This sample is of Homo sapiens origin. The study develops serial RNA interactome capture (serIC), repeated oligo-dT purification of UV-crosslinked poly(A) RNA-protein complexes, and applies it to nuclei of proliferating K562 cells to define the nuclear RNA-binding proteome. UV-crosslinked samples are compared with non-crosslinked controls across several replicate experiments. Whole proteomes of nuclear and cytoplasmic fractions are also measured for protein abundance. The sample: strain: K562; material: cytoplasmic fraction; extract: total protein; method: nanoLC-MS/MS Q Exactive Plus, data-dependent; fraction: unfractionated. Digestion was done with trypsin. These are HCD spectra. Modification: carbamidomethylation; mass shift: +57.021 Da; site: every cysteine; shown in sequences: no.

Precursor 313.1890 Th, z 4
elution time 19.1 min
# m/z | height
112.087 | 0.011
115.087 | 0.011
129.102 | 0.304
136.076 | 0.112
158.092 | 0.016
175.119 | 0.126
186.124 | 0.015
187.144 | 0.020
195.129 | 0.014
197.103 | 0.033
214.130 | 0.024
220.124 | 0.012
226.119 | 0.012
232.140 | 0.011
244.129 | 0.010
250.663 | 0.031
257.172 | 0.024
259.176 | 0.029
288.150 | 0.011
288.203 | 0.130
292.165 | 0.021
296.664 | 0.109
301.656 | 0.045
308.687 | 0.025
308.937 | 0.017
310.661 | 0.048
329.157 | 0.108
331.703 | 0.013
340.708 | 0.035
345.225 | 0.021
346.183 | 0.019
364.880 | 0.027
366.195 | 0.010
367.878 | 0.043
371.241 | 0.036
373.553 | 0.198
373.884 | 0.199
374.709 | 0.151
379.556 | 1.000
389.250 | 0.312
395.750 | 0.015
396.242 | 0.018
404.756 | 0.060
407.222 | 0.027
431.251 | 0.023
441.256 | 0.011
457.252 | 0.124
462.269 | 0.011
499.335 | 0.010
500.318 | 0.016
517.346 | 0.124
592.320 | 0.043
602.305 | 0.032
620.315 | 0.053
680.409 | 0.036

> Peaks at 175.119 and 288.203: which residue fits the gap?
A difference of 113.084 is observed; it matches leucine or isoleucine (L/I), residue mass 113.084.

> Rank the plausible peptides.
1. LGRDKYKTLR, 0.99

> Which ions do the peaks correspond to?
  112.087 immonium R-NH3
  136.076 immonium Y
  158.092 y1-NH3
  175.119 y1
  186.124 y3-H2O²⁺
  195.129 y3²⁺
  214.130 GR internal
  244.129 DK internal
  250.663 y4-NH3²⁺
  259.176 y4²⁺
  288.203 y2
  292.165 KY internal
  308.687 precursor-H2O⁴⁺
  308.937 precursor-H2O⁴⁺ iso1
  329.157 GRD internal
  331.703 y5-H2O²⁺
  340.708 y5²⁺
  371.241 y3-H2O
  379.556 y9³⁺
  389.250 y3
  395.750 y6-H2O²⁺
  396.242 y6-NH3²⁺
  404.756 y6²⁺
  431.251 b7²⁺
  457.252 GRDK internal
  462.269 y7²⁺
  499.335 y4-H2O
  500.318 y4-NH3
  517.346 y4
  680.409 y5

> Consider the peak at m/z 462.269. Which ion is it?
The peak at m/z 462.269 comes from y7²⁺, that is, the last 7 residues (DKYKTLR), charge 2+.